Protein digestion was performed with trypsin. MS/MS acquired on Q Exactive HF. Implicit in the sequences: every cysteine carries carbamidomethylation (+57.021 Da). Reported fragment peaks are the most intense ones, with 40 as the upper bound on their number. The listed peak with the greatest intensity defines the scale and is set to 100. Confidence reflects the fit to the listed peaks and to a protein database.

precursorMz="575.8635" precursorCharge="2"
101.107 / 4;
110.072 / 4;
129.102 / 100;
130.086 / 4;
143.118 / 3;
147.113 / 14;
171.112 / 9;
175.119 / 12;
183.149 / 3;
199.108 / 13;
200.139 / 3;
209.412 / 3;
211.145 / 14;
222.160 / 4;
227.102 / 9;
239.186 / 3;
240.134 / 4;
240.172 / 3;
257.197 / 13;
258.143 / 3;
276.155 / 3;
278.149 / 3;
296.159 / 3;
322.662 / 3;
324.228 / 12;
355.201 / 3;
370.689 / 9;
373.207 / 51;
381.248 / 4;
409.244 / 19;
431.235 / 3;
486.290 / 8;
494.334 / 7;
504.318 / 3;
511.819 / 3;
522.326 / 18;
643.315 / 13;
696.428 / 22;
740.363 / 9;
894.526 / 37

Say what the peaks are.
147.113 = y1 +K, 276.155 = y2 +E, 373.207 = y3 +P, 486.290 = y4 +I, 696.428 = y6 +PI, 894.526 = y8 +PT, 511.819 = y9^2+ +K, 257.197 = b2 +KK, 129.102 = y1-H2O, 130.086 = y1-NH3, 258.143 = y2-H2O, 355.201 = y3-H2O, 239.186 = b2-H2O, 240.172 = b2-NH3, 381.248 = b7-NH3^2+, 101.107 = a1, 278.149 = int PTP-H2O, 296.159 = int PTP, 324.228 = int PII, 409.244 = int PTPI, 522.326 = int PTPII

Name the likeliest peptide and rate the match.
KKPTPIIPEK
Confidence: very high

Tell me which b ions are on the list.
b2.